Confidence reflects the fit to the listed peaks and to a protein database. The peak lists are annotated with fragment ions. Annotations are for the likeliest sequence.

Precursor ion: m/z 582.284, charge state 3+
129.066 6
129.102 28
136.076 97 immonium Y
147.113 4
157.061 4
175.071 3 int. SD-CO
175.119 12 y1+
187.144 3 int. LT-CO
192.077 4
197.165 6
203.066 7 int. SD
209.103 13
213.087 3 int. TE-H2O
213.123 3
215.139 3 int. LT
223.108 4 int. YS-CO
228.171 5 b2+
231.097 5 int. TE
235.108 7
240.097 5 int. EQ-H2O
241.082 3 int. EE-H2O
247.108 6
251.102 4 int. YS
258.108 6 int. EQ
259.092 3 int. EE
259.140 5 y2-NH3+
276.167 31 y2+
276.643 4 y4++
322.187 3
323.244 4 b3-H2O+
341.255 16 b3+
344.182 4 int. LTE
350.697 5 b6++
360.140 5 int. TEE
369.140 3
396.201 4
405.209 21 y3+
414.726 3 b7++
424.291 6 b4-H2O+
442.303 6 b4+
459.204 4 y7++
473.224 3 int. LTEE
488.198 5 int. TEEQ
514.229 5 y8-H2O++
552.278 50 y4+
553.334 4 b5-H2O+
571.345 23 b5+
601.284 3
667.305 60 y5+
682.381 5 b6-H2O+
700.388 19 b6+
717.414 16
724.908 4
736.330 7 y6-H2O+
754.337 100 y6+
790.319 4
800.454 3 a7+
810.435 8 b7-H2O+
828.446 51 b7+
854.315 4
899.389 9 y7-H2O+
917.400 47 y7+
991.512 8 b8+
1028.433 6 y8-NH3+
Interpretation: KVLTEEQYSDFETR
Estimated probability: 0.99
Modifications: none
Molecular formula: C76H117N19O28
Theoretical neutral mass: 1743.8315 Da
Matched intensity: 85%
Bond coverage: 12 of 13
Measured neutral mass: 1743.830 Da

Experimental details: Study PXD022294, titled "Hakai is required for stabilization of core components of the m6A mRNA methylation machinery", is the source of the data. The sample was obtained from Drosophila melanogaster. Experimental condition: strain: S2R+; material: cells; genotype: control knockdown (lacZ dsRNA). Protease for the digest: trypsin. Fragmentation: HCD; instrument: Q Exactive Plus.